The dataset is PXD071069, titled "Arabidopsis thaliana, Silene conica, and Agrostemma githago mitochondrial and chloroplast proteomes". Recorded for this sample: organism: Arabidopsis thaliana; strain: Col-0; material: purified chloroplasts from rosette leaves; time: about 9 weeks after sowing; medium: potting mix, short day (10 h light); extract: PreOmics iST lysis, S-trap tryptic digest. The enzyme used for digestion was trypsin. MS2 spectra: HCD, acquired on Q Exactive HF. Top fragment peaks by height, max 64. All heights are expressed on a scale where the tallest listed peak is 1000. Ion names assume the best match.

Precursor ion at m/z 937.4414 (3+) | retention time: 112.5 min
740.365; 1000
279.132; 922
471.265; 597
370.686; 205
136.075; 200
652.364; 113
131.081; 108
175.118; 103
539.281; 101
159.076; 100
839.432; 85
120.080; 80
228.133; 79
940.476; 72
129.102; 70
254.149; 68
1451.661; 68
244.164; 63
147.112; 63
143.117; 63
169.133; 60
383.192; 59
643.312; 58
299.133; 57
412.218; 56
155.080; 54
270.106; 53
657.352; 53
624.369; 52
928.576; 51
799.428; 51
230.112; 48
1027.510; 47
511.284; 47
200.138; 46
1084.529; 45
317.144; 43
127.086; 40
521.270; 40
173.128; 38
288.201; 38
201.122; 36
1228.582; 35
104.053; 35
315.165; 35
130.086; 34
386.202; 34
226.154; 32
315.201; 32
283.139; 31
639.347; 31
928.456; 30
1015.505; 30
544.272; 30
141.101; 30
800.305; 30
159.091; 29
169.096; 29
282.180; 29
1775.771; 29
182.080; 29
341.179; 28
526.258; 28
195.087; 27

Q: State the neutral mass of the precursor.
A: 2809.302 Da [(m/z − 1.00728) × 3].

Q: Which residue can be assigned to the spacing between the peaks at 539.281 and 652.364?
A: The gap amounts to 113.083; the matching residue is leucine or isoleucine (L/I) at residue mass 113.084.

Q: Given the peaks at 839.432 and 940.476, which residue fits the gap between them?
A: The interval measures 101.044 and matches threonine (T), residue mass 101.048.

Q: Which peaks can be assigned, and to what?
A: y_1 (175.12), y_5 (471.27), y_7 (643.31), y_8 (740.37), y_8^2 (370.69), y_9 (839.43), y_10 (940.48), y_11 (1027.51), y_12 (1084.53), y_14 (1228.58), b_2 (155.08), b_3 (254.15), b_4 (383.19), b_6 (539.28), b_7 (652.36), b_8 (799.43), b_10 (1015.51), b_14 (1451.66), b_6-18 (521.27), a_2 (127.09), a_3 (226.15), a_6 (511.28), a_7 (624.37), int. GT-28 (131.08), int. PA-28 (141.10), int. GT (159.08), int. PA (169.10), int. TV-28 (173.13), int. TV (201.12), int. PGD (270.11), Imm-M (104.05), Imm-F (120.08), Imm-Y (136.08)

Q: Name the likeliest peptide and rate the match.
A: GPVEGVIFTDYGTDMGSGSTVPGDPAGAR
How sure: 90%

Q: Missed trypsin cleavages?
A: None present.